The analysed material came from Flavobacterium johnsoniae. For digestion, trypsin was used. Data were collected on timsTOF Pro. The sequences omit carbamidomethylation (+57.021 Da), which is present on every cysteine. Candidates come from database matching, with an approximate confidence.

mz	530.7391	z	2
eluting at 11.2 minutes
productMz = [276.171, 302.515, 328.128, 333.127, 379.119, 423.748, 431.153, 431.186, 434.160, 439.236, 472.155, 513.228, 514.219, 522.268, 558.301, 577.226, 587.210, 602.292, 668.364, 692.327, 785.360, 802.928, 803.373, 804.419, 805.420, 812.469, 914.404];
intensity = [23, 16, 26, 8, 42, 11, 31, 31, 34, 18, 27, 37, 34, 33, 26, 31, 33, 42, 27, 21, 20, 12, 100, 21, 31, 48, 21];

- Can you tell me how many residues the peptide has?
  Peptide length = 9 residues.

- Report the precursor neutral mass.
  Applying (m/z − 1.00728) × 2 yields 1059.464 Da.

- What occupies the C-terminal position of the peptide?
  Arginine (R).

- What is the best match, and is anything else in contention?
  - AGENSYYTR - 0.99

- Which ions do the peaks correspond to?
  276.171 y_2, 439.236 y_3, 602.292 y_4, 803.373 y_6, 785.360 y_6-H2O, 914.404 y_7-H2O